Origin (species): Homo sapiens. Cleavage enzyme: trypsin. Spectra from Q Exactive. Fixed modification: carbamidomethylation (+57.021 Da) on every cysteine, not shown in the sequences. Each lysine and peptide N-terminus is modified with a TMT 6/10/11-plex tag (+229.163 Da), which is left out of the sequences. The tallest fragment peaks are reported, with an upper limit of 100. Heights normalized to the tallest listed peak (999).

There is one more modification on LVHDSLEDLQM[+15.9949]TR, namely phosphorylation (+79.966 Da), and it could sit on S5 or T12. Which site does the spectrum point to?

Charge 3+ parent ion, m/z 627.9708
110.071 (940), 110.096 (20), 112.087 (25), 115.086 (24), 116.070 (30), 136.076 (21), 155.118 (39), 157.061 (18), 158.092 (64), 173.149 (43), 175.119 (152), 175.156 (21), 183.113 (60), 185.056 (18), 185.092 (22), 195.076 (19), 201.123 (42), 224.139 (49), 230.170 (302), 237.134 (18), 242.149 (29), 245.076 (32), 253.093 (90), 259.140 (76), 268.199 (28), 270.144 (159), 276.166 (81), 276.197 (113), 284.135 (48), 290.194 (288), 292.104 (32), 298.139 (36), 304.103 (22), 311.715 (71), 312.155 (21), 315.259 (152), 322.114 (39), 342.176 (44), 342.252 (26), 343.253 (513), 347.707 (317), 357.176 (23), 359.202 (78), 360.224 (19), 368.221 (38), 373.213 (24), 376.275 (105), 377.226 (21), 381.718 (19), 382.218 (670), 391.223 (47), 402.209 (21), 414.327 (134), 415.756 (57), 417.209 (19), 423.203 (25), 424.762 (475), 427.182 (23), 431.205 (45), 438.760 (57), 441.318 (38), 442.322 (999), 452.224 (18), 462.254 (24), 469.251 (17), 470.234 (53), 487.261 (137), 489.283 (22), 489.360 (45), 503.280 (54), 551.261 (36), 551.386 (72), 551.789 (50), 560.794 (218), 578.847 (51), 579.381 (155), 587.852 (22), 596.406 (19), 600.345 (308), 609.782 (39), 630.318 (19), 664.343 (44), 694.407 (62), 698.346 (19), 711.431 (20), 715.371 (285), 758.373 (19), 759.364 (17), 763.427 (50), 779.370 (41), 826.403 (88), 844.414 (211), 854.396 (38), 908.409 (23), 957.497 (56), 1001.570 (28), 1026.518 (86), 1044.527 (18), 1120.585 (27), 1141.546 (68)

Putting the modification on S5 matches y2 at 276.166, b5²⁺ at 431.205 and y5 at 664.343; putting it on T12 does not. The position is S5, as in LVHDS[+79.9663]LEDLQM[+15.9949]TR.

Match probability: 99%
Peak labels: 442.322: b2, 110.071: Imm-H, 382.218: b5-H3PO4²⁺, 343.253: b1, 347.707: b4²⁺, 600.345: y5-CH4SO, 230.170: cleaved tag, 290.194: b3²⁺, 715.371: y6-CH4SO, 560.794: b8-H3PO4²⁺, 844.414: y7-CH4SO, 579.381: b3, 175.119: y1, 315.259: a1, 487.261: y4-CH4SO, 414.327: a2, 253.093: int HD, 276.166: y2, 359.202: y3-CH4SO, 259.140: y2-NH3, 551.386: a3, 158.092: y1-NH3, 694.407: b4, 438.760: b6-H3PO4²⁺, 957.497: y8-CH4SO, 503.280: b7-H3PO4²⁺, 763.427: b5-H3PO4, 431.205: b5²⁺, 664.343: y5, 779.370: y6, 609.782: b8²⁺, 854.396: b12²⁺, 551.261: y4, 245.076: int ED, 242.149: int LQ, 1120.585: b8-H3PO4, 112.087: Imm-R-NH3, 423.203: y3, 357.176: int DLQ, 908.409: y7, 237.134: int VH